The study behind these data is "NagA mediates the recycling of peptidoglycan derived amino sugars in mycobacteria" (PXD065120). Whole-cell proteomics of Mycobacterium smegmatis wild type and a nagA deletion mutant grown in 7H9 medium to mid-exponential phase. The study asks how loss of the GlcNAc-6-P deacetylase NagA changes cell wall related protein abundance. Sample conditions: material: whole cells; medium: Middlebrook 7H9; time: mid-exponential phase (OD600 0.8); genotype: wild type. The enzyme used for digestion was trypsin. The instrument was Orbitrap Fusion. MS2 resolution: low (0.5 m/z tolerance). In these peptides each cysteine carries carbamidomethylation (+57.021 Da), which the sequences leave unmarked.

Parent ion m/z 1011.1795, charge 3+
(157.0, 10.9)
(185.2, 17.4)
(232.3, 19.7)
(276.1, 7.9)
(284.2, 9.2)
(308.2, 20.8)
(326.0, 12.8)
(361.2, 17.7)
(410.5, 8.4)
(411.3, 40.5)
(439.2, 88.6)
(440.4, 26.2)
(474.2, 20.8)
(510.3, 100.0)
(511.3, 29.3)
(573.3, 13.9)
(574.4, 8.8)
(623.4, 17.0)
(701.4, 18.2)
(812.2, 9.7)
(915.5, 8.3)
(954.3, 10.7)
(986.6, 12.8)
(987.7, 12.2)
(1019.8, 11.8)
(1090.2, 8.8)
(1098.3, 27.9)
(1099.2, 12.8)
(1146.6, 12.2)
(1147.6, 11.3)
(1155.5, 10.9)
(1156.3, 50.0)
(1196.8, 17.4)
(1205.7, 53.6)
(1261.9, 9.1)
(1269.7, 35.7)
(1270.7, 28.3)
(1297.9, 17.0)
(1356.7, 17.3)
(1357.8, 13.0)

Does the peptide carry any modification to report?
Yes. The peptide carries the following: cyclisation to pyroglutamate on the N-terminus.

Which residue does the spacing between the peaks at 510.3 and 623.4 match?
The gap is 113.1, which matches leucine or isoleucine (L/I), residue mass 113.1.

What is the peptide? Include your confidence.
  (-17.03)-QTLIALVDGTGLDEHESPGEATLQVIEGR: 0.99

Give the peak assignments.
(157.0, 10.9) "y1-H2O"
(185.2, 17.4) "unassigned"
(232.3, 19.7) "y2"
(276.1, 7.9) "unassigned"
(284.2, 9.2) "unassigned"
(308.2, 20.8) "b3-H2O"
(326.0, 12.8) "b3"
(361.2, 17.7) "y3"
(410.5, 8.4) "unassigned"
(411.3, 40.5) "a4"
(439.2, 88.6) "b4"
(440.4, 26.2) "b4 13C"
(474.2, 20.8) "y4"
(510.3, 100.0) "b5"
(511.3, 29.3) "b5 13C"
(573.3, 13.9) "y5"
(574.4, 8.8) "unassigned"
(623.4, 17.0) "b6"
(701.4, 18.2) "y6"
(812.2, 9.7) "y15^2"
(915.5, 8.3) "y8"
(954.3, 10.7) "unassigned"
(986.6, 12.8) "y9"
(987.7, 12.2) "unassigned"
(1019.8, 11.8) "unassigned"
(1090.2, 8.8) "unassigned"
(1098.3, 27.9) "y21^2"
(1099.2, 12.8) "unassigned"
(1146.6, 12.2) "y22-H2O^2"
(1147.6, 11.3) "unassigned"
(1155.5, 10.9) "y22^2"
(1156.3, 50.0) "unassigned"
(1196.8, 17.4) "unassigned"
(1205.7, 53.6) "unassigned"
(1261.9, 9.1) "y24^2"
(1269.7, 35.7) "y12"
(1270.7, 28.3) "y12 13C"
(1297.9, 17.0) "unassigned"
(1356.7, 17.3) "y13"
(1357.8, 13.0) "y13 13C"

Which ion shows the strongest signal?
Peak at m/z 510.3, assigned b5: the first 5 residues (QTLIA), charge 1+.

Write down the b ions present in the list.
b3, b4, b5 and b6.